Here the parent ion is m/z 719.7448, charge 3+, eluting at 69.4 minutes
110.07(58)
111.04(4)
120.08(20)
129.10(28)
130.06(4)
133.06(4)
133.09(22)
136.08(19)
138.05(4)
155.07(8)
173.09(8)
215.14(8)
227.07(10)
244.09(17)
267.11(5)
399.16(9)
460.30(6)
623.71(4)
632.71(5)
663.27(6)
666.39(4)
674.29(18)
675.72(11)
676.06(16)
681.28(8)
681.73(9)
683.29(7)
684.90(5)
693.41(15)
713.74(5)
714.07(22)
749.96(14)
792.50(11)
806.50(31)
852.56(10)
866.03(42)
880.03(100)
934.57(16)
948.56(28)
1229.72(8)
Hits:
  LKRIVIEYVDRIIFHEN	0.99
PTMs: none | Formula: C100H161N27O26 | Theoretical neutral mass: 2156.2106 Da | Error: +0.9 ppm | Explained intensity: 59% | Bonds covered: 8 of 16 | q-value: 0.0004 | Protein's organism: Homo sapiens
Explained peaks: 133.06 is y1 +N | 399.16 is y3 +HE | 852.56 is b7 | 1229.72 is b10 +YVD | 693.41 is b11^2 +R | 749.96 is b12^2 +I | 806.50 is b13^2 +I | 880.03 is b14^2 +F | 948.56 is b15^2 +H | 244.09 is y2-18 | 684.90 is b11-17^2 | 713.74 is p-18^3 | 714.07 is p-17^3 | 267.11 is internal-HE | 110.07 is imm. H | 120.08 is imm. F | 136.08 is imm. Y

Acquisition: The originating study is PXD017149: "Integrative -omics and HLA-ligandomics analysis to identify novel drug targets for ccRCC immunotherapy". Taxonomy: Homo sapiens. Experimental condition: material: tumor tissue; clinical group: clear cell renal cell carcinoma; extract: HLA class II peptides (Tü39 and L243 immunoprecipitation). The peptides were analyzed without enzymatic digestion. Fragmentation was carried out by HCD, with LTQ Orbitrap as the instrument.